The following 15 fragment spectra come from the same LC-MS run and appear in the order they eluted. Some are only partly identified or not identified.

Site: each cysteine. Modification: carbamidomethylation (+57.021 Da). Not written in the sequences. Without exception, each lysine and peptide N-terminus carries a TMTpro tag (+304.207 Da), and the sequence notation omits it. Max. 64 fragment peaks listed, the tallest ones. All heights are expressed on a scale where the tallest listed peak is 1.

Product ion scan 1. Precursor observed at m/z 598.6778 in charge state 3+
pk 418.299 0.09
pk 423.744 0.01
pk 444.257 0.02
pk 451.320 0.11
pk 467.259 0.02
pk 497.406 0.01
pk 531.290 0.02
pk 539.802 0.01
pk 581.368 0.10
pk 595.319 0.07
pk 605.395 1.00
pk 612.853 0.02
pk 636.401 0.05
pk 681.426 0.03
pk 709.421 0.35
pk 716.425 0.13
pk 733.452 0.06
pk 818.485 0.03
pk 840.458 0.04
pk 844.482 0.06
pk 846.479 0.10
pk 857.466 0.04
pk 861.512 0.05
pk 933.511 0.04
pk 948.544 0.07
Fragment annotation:
- 451.320: y1 +K
- 605.395: y3 +PG
- 733.452: y4 +Q
- 861.512: y5 +Q
- 948.544: y6 +S
- 418.299: b1 +L
- 581.368: b2 +Y
- 709.421: b3 +Q
- 846.479: b4 +H
- 423.744: b4(2+)
- 933.511: b5 +S
- 467.259: b5(2+)
- 531.290: b6(2+) +Q
- 595.319: b7(2+) +Q
- 716.425: y4-NH3
- 844.482: y5-NH3
- 681.426: a3
- 818.485: a4
Possible peptides:
1) LYQHSQQPGK, 0.99
Mass error: +1.9 ppm

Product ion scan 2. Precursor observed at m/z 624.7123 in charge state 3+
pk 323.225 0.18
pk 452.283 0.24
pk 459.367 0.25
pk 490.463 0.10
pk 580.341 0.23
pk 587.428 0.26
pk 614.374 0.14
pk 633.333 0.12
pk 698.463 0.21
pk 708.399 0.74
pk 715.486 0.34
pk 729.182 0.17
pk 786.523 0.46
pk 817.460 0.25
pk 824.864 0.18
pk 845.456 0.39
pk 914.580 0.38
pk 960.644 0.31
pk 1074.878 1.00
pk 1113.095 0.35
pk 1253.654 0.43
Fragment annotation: none made
Possible peptides: unidentified

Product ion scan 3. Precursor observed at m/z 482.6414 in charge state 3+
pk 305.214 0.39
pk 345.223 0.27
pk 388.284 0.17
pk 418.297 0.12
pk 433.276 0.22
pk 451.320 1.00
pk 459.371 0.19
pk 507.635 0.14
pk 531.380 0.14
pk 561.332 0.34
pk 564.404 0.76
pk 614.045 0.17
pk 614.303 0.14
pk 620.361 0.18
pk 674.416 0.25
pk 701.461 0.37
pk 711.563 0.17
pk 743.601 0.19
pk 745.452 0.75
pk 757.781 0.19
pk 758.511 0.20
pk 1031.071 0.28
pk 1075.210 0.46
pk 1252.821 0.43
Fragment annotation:
- 451.320: y1 +K
- 564.404: y2 +L
- 701.461: y3 +H
- 433.276: b1 +Q
- 561.332: b2 +Q
- 674.416: b3 +L
- 745.452: b4 +A
- 305.214: tag ion
Possible peptides:
1) QQLAHLK, 0.99
Mass error: +0.9 ppm

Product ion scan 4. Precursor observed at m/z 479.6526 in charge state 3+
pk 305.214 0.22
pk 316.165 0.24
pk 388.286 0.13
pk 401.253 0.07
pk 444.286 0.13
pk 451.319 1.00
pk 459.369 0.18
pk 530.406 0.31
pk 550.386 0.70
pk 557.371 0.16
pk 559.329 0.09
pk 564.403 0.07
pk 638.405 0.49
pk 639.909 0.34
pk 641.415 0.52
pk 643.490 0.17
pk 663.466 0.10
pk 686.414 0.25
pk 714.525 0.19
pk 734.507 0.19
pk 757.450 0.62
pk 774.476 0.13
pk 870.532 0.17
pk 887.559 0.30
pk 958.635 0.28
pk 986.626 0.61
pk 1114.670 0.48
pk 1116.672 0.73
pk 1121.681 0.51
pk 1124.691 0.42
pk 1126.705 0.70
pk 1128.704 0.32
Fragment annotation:
- 451.319: y1 +K
- 550.386: y2 +V
- 663.466: y3 +I
- 734.507: y4 +A
- 774.476: b4
- 887.559: b5 +I
- 444.286: b5(2+)
- 986.626: b6 +V
- 557.371: b2-NH3
- 686.414: b3-NH3
- 757.450: b4-NH3
- 870.532: b5-NH3
- 958.635: a6
- 305.214: tag ion
Possible peptides:
1) RIEAIVK, 0.80

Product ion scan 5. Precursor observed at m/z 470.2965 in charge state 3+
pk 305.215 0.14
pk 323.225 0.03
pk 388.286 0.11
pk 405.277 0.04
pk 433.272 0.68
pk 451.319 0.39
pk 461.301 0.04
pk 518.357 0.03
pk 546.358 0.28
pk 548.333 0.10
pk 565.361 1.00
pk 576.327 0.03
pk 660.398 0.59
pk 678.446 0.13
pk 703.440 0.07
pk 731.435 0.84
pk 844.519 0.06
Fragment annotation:
- 451.319: y1 +K
- 565.361: y2 +N
- 678.446: y3 +L
- 433.272: b1 +Q
- 546.358: b2 +L
- 660.398: b3 +N
- 731.435: b4 +A
- 844.519: b5 +L
- 548.333: y2-NH3
- 405.277: a1
- 518.357: a2
- 703.440: a4
- 305.215: tag ion
Possible peptides:
1) QLNALNK, 0.99
Mass error: -1.3 ppm

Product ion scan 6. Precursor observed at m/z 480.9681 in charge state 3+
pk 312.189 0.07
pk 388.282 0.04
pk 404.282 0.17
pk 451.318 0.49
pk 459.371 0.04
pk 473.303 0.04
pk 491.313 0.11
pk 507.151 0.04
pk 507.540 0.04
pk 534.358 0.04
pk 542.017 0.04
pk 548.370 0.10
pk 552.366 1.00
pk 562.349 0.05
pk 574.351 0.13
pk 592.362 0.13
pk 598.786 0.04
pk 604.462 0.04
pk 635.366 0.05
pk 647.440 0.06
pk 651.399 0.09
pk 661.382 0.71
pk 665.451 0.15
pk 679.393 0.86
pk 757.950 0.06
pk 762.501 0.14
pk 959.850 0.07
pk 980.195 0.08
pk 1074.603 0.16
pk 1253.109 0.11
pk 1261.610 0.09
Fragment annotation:
- 451.318: y1 +K
- 552.366: y2 +T
- 665.451: y3 +L
- 762.501: y4 +P
- 404.282: b1 +V
- 491.313: b2 +S
- 592.362: b3 +T
- 679.393: b4 +S
- 534.358: y2-H2O
- 647.440: y3-H2O
- 473.303: b2-H2O
- 574.351: b3-H2O
- 661.382: b4-H2O
- 651.399: a4
- 312.189: internal PLT
Possible peptides:
1) VSTSPLTK, 0.99
Mass error: -1.4 ppm

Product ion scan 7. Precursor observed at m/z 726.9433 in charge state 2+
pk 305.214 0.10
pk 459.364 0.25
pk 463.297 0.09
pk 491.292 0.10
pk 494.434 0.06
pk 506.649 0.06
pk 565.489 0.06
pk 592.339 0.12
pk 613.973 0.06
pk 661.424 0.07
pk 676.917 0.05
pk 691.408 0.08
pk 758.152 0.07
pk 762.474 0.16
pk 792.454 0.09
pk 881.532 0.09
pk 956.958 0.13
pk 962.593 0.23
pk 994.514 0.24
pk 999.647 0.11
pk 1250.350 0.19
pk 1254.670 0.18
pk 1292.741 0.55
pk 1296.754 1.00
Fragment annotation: none made
Possible peptides: no reliable match

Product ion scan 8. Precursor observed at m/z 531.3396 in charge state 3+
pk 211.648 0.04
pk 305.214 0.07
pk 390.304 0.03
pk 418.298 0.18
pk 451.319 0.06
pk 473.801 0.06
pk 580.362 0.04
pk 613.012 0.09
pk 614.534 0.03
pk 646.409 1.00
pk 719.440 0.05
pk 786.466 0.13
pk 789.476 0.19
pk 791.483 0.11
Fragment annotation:
- 451.319: y1 +K
- 580.362: y2 +E
- 473.801: y5(2+) +PIR
- 418.298: b1 +L
- 646.409: b3 +LD
- 719.440: y3-NH3
- 390.304: a1
- 305.214: tag ion
Possible peptides:
1) LLDPIREK, 0.80

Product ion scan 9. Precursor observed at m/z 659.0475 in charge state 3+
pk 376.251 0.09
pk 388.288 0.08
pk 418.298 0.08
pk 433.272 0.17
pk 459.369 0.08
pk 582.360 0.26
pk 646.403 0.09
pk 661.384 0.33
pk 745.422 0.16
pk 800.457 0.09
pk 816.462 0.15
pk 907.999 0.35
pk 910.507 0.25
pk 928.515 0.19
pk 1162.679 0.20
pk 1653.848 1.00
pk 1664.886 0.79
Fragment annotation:
- 582.360: y2 +MK
- 745.422: y3 +Y
- 816.462: y4 +A
- 433.272: b1 +Q
- 661.384: b3 +ID
- 800.457: b4-NH3
- 928.515: b5-NH3
Possible peptides:
1) QIDRQLTAYMK, 0.95
Mass error: -0.6 ppm

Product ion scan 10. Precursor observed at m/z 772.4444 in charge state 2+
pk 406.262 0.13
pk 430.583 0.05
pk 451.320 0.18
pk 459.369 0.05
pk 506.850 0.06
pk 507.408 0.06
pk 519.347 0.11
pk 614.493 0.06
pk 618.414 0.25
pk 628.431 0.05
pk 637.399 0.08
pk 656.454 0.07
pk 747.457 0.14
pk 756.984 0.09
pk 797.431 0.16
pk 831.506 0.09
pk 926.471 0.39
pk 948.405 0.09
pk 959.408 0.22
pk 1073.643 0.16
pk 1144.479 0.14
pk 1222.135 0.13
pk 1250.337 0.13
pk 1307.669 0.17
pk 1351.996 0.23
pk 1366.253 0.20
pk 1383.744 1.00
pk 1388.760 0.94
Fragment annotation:
- 451.320: y1 +K
- 637.399: y2 +W
- 797.431: y3 +C
- 926.471: y4 +E
- 406.262: b1 +T
- 519.347: b2 +L
- 618.414: b3 +V
- 747.457: b4 +E
Possible peptides:
1) TLVECWK, 0.99
Mass error: +1.1 ppm

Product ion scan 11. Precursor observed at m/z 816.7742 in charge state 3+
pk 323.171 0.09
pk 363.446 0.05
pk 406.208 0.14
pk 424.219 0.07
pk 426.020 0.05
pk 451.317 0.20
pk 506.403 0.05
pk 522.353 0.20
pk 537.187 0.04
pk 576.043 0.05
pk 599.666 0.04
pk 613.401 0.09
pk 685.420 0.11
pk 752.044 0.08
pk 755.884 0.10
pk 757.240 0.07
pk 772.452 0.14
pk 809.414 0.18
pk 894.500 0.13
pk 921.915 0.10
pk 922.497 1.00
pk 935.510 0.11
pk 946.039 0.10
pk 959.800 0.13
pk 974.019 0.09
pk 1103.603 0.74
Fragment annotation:
- 451.317: y1 +K
- 522.353: y2 +A
- 685.420: y3 +Y
- 772.452: y4 +S
- 935.510: y5 +Y
- 1103.603: y7 +PA
- 809.414: b5
- 922.497: b6 +L
- 894.500: a6
- 323.171: internal PGPA
- 424.219: internal PGPAT
Possible peptides:
1) MTNTGLPGPATPAYSYAK, 0.90
Mass error: -0.3 ppm

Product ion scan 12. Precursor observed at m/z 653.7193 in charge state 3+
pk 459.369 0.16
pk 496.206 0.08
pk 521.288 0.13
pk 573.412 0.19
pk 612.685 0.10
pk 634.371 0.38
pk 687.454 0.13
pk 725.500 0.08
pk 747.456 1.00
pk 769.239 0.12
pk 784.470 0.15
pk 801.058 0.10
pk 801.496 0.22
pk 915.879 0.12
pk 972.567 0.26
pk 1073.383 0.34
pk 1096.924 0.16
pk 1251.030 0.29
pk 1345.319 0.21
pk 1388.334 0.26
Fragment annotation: none made
Possible peptides: none found

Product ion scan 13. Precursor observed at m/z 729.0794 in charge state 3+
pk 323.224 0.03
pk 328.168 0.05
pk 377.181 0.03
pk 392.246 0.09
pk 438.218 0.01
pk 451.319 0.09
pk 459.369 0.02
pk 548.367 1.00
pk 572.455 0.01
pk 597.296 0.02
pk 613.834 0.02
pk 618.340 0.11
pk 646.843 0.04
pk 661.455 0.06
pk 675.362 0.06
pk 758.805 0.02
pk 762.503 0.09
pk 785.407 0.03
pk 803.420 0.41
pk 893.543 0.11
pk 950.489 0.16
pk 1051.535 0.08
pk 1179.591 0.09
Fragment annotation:
- 451.319: y1 +K
- 548.367: y2 +P
- 661.455: y3 +L
- 762.503: y4 +T
- 893.543: y5 +M
- 392.246: b1 +S
- 618.340: b3 +PE
- 675.362: b4 +G
- 803.420: b5 +Q
- 950.489: b6 +F
- 1051.535: b7 +T
- 1179.591: b8 +Q
- 785.407: b5-H2O
- 377.181: internal QFT
Possible peptides:
1) SPEGQFTQLMTLPK, 0.99
Mass error: +2.5 ppm

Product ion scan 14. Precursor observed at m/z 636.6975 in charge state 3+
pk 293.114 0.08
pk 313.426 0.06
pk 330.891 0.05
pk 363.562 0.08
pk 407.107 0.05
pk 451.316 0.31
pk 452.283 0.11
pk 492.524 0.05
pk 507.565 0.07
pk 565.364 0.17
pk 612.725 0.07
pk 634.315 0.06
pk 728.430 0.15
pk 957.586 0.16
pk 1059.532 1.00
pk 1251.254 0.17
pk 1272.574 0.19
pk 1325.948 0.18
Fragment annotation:
- 451.316: y1 +K
- 452.283: b1 +F
- 565.364: b2 +I
- 728.430: b3 +Y
- 1059.532: b6 +ESD
- 293.114: internal YE
Possible peptides:
1) FIYESDVLWK, 0.80

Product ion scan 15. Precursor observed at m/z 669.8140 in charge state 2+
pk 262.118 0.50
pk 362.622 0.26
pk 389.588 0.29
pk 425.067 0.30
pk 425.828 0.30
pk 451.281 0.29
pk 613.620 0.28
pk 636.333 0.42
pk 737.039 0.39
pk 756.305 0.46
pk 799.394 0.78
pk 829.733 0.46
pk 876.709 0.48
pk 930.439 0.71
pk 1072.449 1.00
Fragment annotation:
- 262.118: y2 +GW
- 636.333: b3 +AME
- 799.394: b4 +Y
- 930.439: b5 +M
Possible peptides:
1) AMEYMFGW, 0.85
Mass error: +1.9 ppm

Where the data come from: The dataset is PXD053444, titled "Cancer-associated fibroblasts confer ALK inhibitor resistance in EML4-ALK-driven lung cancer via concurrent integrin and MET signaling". The specimen is from Homo sapiens. The study asks how cancer-associated fibroblasts make EML4-ALK-driven non-small cell lung cancer cells resistant to ALK kinase inhibitors. Cell-type-specific labelling with amino acid precursors (CTAP) was combined with TMTpro 16-plex expression proteomics to compare cancer cells in monoculture and in coculture with fibroblasts, treated with vehicle (DMSO) or an ALK inhibitor, with 4 replicates each. All runs here are high-pH fractions of one multiplexed pool. Conditions of this sample: run type: fraction series; extract: whole proteome (no phospho-enrichment); tmt channels: vehicle (DMSO) or ALK inhibitor (AL1), monoculture or coculture with fibroblasts, 4 replicates each; fraction: 20. Protease for the digest: trypsin. Recorded on Q Exactive.